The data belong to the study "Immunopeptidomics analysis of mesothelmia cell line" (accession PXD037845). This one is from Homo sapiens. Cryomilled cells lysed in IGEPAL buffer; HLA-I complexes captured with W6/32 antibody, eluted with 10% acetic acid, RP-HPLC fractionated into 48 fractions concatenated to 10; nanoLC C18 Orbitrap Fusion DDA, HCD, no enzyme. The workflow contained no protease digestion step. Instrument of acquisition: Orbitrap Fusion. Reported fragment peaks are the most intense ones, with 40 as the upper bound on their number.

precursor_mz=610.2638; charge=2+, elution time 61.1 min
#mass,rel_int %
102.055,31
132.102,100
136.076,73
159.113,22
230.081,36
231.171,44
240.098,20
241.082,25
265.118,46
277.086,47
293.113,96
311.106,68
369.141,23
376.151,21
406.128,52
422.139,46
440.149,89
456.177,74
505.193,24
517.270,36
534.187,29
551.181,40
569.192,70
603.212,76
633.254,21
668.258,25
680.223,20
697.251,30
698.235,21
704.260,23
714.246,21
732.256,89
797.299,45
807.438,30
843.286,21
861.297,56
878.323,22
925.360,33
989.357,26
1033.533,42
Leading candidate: YEYM(+15.99)EEQVI (0.99)
PTMs: oxidation on M4
Chemical formula: C54H78N10O20S
Calculated mass: 1218.5115 Da
Precursor error: +1.3 ppm
Matched intensity: 75%
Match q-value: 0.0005
Protein: Diamine acetyltransferase 1 (SAT1, P21673)
Location: 27-35
Organism: Homo sapiens
Measured neutral mass: 1218.513 Da
Order taken from the database: Y1-E2
Fragment annotation:
- y1, 132.102
- y2, 231.171
- b2, 293.113
- b3, 456.177
- b4, 603.212
- b5, 732.256
- b6, 861.297
- b7, 989.357
- b5-CH4SO, 668.258
- b5-H2O, 714.246
- b6-CH4SO, 797.299
- b6-H2O, 843.286
- b7-CH4SO, 925.360
- a2, 265.118
- a5, 704.260
- int. M(+15.99)E, 277.086
- int. YM(+15.99), 311.106
- int. M(+15.99)EE, 406.128
- int. EYM(+15.99)-H2O, 422.139
- int. EYM(+15.99), 440.149
- int. M(+15.99)EEQ, 534.187
- int. EYM(+15.99)E, 569.192
- E immonium, 102.055
- Y immonium, 136.076